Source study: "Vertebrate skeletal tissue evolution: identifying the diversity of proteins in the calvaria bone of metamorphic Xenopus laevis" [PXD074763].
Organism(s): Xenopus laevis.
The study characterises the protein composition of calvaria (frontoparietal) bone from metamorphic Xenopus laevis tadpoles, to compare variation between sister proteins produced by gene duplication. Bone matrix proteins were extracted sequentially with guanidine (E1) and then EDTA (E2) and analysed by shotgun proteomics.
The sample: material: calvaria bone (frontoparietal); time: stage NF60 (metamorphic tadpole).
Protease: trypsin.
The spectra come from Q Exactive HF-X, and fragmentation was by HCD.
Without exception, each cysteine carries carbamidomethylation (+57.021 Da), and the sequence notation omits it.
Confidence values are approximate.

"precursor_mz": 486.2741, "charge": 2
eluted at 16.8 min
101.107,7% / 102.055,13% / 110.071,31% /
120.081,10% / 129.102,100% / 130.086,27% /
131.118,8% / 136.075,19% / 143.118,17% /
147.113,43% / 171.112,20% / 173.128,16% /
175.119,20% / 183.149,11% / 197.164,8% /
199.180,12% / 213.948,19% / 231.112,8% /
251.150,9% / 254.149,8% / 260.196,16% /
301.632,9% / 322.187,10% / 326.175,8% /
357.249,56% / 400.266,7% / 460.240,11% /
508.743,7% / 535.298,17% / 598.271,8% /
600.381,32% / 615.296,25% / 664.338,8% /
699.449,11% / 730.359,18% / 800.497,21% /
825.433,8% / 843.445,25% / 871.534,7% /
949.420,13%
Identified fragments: {"147.11": "y1 +K", "260.20": "y2 +L", "357.25": "y3 +P", "730.36": "y6 +EED", "843.45": "y7 +L", "615.30": "b5", "825.43": "b7 +PL", "129.10": "y1-H2O", "130.09": "y1-NH3", "598.27": "b5-NH3", "101.11": "a1", "102.06": "immonium E"}
Interpretation: KLEEDPLK, probability 0.99
Mods: none
Chemical formula: C43H74N10O15
Precursor error: +0.1 ppm
Matched intensity: 48%
Species: Xenopus laevis
Neutral mass: 970.534 Da
Termini: one end was not made by the enzyme
Order taken from the database: E3-D5